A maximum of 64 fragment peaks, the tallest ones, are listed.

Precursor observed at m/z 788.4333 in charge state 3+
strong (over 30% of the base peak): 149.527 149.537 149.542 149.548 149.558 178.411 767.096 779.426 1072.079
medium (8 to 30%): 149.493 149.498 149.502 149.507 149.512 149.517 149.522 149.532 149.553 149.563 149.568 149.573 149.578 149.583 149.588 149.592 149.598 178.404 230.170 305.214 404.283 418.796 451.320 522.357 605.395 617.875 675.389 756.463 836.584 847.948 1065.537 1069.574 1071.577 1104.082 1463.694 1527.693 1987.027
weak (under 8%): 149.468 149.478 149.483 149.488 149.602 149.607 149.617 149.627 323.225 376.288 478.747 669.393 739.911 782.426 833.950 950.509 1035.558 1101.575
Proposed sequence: [TMTpro]-VK[TMTpro]PWDDETDM[Oxidation]AK[TMTpro]
Est. probability: 0.80
Other possibilities: none in contention
Neutral mass: 2362.278 Da
Peak identities: tag ion at 305.21, a1 at 376.29, b1 at 404.28, b2²⁺ at 418.80, y1 at 451.32, y2 at 522.36, y3-CH4SO at 605.40, b5²⁺ at 617.88, y3 at 669.39, b6²⁺ at 675.39, b7²⁺ at 739.91, precursor-CH4SO³⁺ at 767.10, precursor-H2O³⁺ at 782.43, b2 at 836.58, b9²⁺ at 847.95, y6-CH4SO at 950.51, y7-CH4SO at 1065.54, y10-CH4SO at 1463.69, y10 at 1527.69

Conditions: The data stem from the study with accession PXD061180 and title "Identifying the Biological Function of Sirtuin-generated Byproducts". The sample analysed here came from Homo sapiens. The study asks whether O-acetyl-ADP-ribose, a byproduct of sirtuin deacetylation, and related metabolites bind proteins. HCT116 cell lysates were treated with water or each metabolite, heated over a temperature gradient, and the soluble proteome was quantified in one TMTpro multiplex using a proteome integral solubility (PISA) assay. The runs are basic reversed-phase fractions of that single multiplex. The sample: strain: HCT116; material: cell lysate; extract: soluble fraction after 48-58 °C heat gradient; multiplexed treatments: water control, O-acetyl-ADP-ribose, ADP-ribose, nicotinamide, NAD, AMP (1 mM each). The digest was prepared with trypsin. Acquisition: HCD on Orbitrap Fusion Lumos.